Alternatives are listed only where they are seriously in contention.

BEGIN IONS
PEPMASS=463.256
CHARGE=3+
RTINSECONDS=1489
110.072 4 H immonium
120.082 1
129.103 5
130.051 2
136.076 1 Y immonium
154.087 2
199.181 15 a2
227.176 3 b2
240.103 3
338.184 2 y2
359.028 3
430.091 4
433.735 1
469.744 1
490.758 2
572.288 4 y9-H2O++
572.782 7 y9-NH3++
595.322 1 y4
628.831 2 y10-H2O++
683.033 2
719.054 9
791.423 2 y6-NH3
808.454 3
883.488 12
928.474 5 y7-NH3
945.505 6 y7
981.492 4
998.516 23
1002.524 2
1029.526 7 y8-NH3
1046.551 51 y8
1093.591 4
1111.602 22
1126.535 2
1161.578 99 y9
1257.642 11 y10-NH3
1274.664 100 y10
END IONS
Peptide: ILDTHGRKERY
Estimated probability: 99%
Modified residues: none
Molecular formula: C60H98N20O18
Monoisotopic mass: 1386.7368 Da
Intensity explained: 75%
Bonds covered: 6 of 10
Source protein: Arpin (ARPIN, Q7Z6K5)
Residues: 49-59
Taxon: Homo sapiens
Measured neutral mass: 1386.746 Da

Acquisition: The sample comes from Homo sapiens. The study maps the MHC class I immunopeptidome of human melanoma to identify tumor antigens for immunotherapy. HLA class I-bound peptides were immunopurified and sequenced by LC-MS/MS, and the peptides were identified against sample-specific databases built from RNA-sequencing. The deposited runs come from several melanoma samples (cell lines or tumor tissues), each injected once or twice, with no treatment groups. Sample details: extract: MHC class I immunoprecipitated peptides. The spectra come from peptides that were not subjected to protease digestion. Instrument used: orbitrap.